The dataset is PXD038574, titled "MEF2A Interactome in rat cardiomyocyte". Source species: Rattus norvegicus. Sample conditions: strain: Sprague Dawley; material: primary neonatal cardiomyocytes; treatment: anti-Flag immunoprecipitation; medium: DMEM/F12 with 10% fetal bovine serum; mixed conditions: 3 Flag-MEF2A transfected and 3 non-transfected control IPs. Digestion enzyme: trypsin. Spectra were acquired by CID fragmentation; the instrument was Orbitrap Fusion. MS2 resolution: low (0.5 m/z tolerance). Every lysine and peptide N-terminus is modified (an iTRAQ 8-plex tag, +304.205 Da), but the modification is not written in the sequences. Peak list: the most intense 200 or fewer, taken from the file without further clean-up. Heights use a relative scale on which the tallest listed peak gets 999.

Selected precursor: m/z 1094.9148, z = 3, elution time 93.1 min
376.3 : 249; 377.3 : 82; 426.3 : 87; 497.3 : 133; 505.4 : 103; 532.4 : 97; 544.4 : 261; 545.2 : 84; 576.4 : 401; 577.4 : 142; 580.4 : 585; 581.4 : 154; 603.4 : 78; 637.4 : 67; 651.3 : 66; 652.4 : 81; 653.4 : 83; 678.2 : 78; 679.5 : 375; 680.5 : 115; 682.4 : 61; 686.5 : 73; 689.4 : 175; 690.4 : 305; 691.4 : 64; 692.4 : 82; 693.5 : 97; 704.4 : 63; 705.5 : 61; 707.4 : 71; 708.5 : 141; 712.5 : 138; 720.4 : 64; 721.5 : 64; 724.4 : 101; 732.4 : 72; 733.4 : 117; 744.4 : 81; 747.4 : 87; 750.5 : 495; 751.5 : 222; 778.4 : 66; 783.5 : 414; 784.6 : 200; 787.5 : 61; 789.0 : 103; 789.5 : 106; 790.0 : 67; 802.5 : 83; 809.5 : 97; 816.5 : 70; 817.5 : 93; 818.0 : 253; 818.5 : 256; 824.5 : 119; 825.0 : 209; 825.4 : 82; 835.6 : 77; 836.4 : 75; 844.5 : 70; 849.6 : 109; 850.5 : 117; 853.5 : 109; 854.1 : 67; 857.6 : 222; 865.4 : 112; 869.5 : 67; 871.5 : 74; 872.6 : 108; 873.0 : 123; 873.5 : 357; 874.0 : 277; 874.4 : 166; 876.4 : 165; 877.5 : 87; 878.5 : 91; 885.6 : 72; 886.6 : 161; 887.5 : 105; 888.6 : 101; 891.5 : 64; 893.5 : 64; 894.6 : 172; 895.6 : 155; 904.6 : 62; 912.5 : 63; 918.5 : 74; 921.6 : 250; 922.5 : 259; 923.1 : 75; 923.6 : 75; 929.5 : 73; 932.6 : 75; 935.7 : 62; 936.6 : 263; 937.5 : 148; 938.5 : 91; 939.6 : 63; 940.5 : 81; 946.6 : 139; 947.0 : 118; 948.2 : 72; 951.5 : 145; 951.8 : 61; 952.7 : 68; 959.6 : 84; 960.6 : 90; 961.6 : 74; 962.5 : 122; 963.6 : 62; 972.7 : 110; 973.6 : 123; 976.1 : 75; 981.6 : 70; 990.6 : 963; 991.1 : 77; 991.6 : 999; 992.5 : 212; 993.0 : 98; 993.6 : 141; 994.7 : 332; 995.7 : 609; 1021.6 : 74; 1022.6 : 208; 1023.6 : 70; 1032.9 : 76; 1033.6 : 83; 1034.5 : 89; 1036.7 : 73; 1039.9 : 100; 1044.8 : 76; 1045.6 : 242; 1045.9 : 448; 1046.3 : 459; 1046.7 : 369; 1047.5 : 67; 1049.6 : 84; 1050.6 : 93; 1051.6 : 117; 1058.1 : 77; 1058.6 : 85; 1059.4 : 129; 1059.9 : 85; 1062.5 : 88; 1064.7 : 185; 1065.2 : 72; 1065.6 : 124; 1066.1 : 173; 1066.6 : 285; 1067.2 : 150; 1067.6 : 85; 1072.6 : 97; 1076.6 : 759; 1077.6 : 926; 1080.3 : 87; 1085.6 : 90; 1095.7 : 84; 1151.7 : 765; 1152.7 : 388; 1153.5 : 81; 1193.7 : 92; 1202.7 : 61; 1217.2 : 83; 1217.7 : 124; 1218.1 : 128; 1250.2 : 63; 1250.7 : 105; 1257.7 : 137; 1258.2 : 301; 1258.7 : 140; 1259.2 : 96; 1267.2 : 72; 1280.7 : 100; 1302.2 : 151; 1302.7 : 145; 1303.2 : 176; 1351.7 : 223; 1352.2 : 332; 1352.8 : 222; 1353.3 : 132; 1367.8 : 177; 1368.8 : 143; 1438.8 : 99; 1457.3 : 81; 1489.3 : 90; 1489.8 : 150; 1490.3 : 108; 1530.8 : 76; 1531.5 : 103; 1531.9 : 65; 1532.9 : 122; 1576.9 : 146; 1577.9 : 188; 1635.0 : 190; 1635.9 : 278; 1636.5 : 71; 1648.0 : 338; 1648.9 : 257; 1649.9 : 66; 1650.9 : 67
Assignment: APAPAAPAAEPQ[Deamidated]AEAPVASSEQSVAVKE [65%]; APAPAAPAAEPQAEAPVASSEQSVAVKE isolated at M+1 [20%]
The 1 Da shift has two readings: isotope or deamidation.
Protein match: Brain acid soluble protein 1 (Basp1, Q05175) | Observed mass: 3281.723 Da
Fragment assignments, taking the likeliest candidate:
1151.7 b10
580.4 y2
750.5 y4
1045.9 b20(2+)
783.5 b6
576.4 b10(2+)
1152.7 b10 13C
679.5 y3
873.5 b16(2+)
994.7 a9
1352.2 b26(2+)
1258.2 b24-H2O(2+)
1066.6 y18(2+)
936.6 y6
544.4 b3
376.3 b1
751.5 y4 13C
825.0 b15(2+)
1022.6 b9
784.6 b6 13C
1635.0 y13
1577.9 b14
1064.7 y7
1367.8 y10
581.4 y2 13C
937.5 y6 13C
1302.7 b25(2+)
1368.8 y10 13C
712.5 b5
1217.7 b23(2+)
680.5 y3 13C
849.6 y5
853.5 y14(2+)
789.5 b14(2+)
1250.7 y22(2+)
1280.7 y9
1438.8 y11
1193.7 y8
545.2 b3 13C
377.3 b1 13C
923.1 b17(2+)
1267.2 b24(2+)
1023.6 b9 13C